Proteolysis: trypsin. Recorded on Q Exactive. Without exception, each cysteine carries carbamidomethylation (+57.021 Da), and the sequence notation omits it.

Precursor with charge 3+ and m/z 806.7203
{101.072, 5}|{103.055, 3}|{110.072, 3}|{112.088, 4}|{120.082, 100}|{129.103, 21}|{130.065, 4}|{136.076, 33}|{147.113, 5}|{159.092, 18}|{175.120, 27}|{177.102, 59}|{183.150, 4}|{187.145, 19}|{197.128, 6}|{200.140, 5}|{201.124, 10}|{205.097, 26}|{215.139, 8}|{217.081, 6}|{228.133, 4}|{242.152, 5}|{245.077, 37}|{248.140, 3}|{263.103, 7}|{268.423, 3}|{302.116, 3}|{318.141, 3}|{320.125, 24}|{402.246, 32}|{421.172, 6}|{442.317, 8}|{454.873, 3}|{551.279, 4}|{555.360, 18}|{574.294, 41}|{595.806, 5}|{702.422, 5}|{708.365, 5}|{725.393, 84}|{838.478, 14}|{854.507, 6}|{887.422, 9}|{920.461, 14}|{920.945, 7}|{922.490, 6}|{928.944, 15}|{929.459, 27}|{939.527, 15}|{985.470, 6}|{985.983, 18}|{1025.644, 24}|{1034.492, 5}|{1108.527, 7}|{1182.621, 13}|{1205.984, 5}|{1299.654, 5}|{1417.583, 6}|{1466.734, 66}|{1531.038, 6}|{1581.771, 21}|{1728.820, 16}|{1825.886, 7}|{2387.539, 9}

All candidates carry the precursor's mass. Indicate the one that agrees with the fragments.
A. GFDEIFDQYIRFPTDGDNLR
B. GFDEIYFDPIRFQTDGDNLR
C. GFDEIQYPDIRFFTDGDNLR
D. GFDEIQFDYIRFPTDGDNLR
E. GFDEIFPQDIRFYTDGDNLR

D

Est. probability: 0.99
Interpreted peaks: Imm-Q at 101.072, Imm-R-NH3 at 112.088, Imm-F at 120.082, Imm-Y at 136.076, y1 at 175.120, a2 at 177.102, internal-NL-CO at 200.140, b2 at 205.097, internal-TD at 217.081, internal-NL at 228.133, internal-IQ at 242.152, internal-DE at 245.077, internal-FD at 263.103, b3-H2O at 302.116, b3 at 320.125, y3 at 402.246, y5 at 574.294, y10^2 at 595.806, y8 at 887.422, y15^2 at 928.944, y9 at 1034.492, y12 at 1466.734, y13 at 1581.771, y14 at 1728.820